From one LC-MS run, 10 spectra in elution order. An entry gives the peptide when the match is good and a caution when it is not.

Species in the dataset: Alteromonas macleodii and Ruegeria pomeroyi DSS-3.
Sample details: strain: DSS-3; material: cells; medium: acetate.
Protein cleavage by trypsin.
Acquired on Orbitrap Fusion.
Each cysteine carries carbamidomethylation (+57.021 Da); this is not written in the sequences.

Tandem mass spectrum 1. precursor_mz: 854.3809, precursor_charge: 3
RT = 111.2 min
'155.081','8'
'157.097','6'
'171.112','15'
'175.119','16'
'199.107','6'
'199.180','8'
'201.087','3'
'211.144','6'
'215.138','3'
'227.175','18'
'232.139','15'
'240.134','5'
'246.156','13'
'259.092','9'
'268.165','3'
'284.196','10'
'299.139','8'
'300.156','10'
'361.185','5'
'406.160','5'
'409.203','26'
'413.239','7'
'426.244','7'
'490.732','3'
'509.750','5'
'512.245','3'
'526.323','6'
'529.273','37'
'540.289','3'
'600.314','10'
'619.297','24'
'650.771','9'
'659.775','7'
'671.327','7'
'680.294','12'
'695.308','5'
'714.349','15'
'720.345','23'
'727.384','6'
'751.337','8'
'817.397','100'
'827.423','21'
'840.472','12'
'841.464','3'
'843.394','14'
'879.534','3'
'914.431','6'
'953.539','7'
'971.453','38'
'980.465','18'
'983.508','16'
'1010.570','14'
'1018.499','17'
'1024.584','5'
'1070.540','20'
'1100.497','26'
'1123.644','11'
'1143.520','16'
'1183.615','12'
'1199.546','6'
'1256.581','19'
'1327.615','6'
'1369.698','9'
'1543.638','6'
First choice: AGNSADPYHSDWLEPGLAGFDDAR
Confidence: medium
Labelled peaks:
* 175.12 = y1
* 246.16 = y2
* 361.19 = y3
* 509.75 = y10++
* 680.29 = y6
* 751.34 = y7
* 1018.50 = y10
* 1543.64 = b14
Apparently also in the isolation window: LGIPLKEQMILAGVEGAENAPAEGR (3+), giving b2 171.11, y2 232.14, b3 284.20, y5 529.27, y7 714.35, y8 843.39, b8 879.53, y9 914.43, y10 971.45, b9 1010.57, y11 1100.50, y13 1256.58, y14 1327.62

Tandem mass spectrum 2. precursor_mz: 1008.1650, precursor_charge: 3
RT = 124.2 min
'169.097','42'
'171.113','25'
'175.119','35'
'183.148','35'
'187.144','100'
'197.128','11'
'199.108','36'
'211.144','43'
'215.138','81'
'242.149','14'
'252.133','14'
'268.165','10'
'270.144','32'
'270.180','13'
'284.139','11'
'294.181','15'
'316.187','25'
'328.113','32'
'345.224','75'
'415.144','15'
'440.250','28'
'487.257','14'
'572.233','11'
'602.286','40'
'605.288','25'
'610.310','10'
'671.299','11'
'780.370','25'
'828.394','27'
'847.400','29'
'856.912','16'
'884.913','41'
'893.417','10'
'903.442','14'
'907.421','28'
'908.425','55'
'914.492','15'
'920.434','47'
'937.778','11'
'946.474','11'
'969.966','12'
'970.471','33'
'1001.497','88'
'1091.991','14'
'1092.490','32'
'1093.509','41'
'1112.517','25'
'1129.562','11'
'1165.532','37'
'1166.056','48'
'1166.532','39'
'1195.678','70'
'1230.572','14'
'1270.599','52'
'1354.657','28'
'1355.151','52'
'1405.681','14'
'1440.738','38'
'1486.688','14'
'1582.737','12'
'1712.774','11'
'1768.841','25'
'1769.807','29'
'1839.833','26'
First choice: unassigned
Part of the spectrum fits: TLTPAPLFEDVAGGPAGGAAHWMQTSDGLR (3+), giving y1 175.12, b2 215.14, b3 316.19, y3 345.22, y9 1093.51, y10 1230.57, y14 1486.69

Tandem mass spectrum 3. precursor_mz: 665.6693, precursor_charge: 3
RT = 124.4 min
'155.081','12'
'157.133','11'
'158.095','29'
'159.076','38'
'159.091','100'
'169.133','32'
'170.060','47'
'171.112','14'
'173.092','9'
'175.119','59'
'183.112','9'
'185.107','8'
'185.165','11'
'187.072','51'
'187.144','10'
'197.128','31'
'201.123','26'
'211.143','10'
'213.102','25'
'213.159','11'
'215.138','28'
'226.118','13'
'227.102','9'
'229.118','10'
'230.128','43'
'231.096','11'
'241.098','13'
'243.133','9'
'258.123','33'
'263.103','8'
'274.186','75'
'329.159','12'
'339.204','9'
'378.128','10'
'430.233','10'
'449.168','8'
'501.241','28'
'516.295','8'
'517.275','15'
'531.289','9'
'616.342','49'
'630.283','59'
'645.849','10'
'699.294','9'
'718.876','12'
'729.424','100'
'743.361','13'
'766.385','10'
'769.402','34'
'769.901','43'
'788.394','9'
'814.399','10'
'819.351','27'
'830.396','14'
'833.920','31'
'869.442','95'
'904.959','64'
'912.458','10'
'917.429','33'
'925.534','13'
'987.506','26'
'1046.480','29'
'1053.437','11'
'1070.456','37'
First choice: unassigned

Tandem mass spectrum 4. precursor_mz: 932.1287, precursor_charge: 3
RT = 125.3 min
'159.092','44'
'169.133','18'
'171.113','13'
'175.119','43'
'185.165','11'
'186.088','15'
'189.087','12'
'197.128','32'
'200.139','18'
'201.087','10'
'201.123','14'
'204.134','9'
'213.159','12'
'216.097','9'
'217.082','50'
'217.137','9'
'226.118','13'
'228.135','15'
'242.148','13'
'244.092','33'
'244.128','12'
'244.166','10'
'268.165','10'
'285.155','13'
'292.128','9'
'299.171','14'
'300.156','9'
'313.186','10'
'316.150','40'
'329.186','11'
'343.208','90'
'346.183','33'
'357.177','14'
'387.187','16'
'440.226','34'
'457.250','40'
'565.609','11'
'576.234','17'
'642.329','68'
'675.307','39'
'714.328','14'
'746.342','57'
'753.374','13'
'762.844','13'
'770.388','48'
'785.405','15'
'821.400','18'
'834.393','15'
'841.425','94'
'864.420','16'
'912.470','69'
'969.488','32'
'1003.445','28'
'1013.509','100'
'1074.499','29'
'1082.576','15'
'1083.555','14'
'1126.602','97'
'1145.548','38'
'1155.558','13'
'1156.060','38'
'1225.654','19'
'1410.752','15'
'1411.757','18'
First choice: unassigned

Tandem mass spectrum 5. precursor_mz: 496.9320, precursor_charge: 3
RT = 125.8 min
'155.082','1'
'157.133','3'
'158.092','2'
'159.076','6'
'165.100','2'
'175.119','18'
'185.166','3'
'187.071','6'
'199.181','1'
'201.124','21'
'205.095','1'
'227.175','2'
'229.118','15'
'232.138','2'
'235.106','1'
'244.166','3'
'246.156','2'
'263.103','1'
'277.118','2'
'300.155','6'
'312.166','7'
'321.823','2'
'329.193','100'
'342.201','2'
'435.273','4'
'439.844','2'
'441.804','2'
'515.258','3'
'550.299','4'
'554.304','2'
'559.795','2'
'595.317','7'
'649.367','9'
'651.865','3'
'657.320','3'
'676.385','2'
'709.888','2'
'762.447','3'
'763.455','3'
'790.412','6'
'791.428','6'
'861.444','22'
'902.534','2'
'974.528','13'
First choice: unidentified
Part of the spectrum fits: DLLVDFLR (2+), giving y1 175.12, b2 229.12, b3 342.20, y3 435.27, y4 550.30, y5 649.37, y6 762.45

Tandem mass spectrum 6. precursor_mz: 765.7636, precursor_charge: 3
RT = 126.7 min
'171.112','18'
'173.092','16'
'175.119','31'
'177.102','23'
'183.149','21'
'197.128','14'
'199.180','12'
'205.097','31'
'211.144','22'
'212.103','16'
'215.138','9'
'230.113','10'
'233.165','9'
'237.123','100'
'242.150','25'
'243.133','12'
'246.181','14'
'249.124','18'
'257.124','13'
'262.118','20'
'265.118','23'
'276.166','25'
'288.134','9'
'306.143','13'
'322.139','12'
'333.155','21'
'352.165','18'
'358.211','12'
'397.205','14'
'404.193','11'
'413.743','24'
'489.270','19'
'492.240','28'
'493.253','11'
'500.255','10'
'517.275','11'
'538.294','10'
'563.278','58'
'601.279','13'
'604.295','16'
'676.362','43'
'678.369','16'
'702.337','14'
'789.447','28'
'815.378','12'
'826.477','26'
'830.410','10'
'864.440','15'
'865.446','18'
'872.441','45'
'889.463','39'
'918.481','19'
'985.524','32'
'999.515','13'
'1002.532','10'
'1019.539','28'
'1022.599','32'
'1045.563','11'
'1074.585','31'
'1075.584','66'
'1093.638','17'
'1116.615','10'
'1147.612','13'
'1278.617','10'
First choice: VAALLSGDVDFIAPVPPTDLKR via the M+1 peak
Confidence: medium
Labelled peaks:
* 171.11 = b2
* 175.12 = y1
* 242.15 = b3
* 413.74 = y7++
* 1022.60 = y9
* 1093.64 = y10
Apparently also in the isolation window: FNAALTQISAMQTELLASETR (3+), giving b2 262.12, y2 276.17, b3 333.16, b4 404.19, y4 492.24, b5 517.28, y5 563.28, y6 676.36, y7 789.45, y9 1019.54

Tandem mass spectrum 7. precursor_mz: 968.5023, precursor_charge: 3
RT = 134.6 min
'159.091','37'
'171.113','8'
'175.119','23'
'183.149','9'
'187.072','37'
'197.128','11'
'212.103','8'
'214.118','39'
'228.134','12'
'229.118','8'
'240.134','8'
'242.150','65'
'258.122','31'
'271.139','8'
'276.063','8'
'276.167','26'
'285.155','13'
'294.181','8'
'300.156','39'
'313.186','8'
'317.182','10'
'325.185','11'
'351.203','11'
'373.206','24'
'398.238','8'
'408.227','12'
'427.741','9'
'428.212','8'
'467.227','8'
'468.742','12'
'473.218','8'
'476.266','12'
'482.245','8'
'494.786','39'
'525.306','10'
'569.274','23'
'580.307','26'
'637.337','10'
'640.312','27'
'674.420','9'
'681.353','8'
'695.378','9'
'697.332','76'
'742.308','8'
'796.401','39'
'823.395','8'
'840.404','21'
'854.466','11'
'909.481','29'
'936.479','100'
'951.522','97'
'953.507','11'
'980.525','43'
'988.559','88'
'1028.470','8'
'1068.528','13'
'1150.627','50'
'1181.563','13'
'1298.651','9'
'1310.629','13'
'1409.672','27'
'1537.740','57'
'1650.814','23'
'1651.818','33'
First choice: GELQPGGTIVEGTAGNTGIGLALVGASMGFK via the M+1 peak
Confidence: fairly high
Labelled peaks:
* 187.07 = b2
* 212.10 = int. PGG
* 228.13 = int. GIG
* 242.15 = int. GLA
* 294.18 = y2
* 300.16 = b3
* 351.20 = y3
* 428.21 = b4
* 482.25 = y4
* 525.31 = int. PGGTIV
* 569.27 = y5
* 640.31 = y6
* 697.33 = y7
* 796.40 = y8
* 909.48 = y9
* 980.53 = y10
* 1150.63 = y12

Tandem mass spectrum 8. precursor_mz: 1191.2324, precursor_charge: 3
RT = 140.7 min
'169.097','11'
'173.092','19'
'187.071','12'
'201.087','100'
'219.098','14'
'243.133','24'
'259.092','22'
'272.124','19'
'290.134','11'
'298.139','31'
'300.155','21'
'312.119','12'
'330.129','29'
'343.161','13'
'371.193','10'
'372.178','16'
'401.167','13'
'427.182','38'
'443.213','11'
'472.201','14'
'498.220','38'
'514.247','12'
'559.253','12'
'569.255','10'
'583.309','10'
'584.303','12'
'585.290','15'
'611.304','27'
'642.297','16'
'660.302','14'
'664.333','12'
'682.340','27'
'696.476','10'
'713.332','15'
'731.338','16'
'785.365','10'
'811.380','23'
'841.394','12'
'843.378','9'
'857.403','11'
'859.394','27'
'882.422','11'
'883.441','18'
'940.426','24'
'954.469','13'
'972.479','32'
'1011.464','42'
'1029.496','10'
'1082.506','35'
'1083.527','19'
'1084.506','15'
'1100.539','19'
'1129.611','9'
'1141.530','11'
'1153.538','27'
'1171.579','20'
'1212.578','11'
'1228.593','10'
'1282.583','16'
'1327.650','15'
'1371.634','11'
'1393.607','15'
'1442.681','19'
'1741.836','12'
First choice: unidentified

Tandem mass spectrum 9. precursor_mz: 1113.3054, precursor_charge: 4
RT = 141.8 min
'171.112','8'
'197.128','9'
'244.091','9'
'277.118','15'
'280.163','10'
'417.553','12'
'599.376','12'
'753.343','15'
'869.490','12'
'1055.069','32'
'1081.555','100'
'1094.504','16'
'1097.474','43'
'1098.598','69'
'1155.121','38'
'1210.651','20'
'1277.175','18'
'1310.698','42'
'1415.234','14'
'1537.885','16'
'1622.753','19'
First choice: unknown

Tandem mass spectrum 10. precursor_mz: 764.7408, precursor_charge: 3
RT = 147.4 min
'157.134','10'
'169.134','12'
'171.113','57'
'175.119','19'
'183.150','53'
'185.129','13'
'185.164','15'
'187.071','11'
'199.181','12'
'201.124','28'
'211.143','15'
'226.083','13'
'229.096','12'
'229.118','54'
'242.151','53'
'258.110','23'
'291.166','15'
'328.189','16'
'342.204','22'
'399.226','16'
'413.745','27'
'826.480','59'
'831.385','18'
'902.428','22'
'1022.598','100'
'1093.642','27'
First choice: not identified